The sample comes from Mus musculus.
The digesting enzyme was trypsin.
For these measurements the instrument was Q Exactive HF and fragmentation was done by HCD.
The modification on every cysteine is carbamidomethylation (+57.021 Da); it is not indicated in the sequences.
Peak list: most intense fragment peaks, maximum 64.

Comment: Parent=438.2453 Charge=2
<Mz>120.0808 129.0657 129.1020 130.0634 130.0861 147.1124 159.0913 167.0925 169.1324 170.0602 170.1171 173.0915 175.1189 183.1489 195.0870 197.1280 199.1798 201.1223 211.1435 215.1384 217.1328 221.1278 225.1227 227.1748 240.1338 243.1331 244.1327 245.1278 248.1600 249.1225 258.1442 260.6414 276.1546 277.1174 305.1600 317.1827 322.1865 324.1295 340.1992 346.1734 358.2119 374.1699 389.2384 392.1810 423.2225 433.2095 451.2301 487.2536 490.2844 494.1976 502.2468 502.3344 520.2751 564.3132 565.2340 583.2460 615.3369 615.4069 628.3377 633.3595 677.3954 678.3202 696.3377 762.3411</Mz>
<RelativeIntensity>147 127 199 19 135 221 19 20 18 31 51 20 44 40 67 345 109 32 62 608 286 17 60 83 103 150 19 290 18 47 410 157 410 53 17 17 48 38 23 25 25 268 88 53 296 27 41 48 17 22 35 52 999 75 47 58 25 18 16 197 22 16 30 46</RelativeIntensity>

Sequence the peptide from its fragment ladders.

From precursor m/z 438.2453 and charge 2+, the neutral mass comes to 874.476 Da.

y series from the C-terminal end, starting value H2O + H+ (19.018):
y1 147.1124: +128.0946 = K
y2 276.1546: +129.0422 = E
y3 423.2225: +147.0679 = F
y4 520.2751: +97.0526 = P
y5 633.3595: +113.0844 = L/I
Remainder from the last y ion to MH+: 242.12 = maybe E + L/I, or K + N; order not shown

These steps get as far as <242.12>LPFEK, leaving the gaps open. Each L may be isoleucine.

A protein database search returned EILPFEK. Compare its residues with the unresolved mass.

EI weighs 242.127, for the gap of 242.12.
Calculated mass 874.480 Da; observed 874.476 Da.

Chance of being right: 98%
Explained peaks: immonium F = 120.08 | y1-H2O = 129.10 | y1-NH3 = 130.09 | y1 = 147.11 | internal-LP-CO = 183.15 | internal-IL-CO = 199.18 | internal-LP = 211.14 | a2 = 215.14 | internal-PF-CO = 217.13 | b2-H2O = 225.12 | internal-IL = 227.17 | b2 = 243.13 | internal-PF = 245.13 | internal-FE-CO = 249.12 | y2-H2O = 258.14 | y4^2 = 260.64 | y2 = 276.15 | internal-FE = 277.12 | y5^2 = 317.18 | internal-LPF = 358.21 | internal-PFE = 374.17 | y3 = 423.22 | internal-LPFE = 487.25 | y4 = 520.28 | y5 = 633.36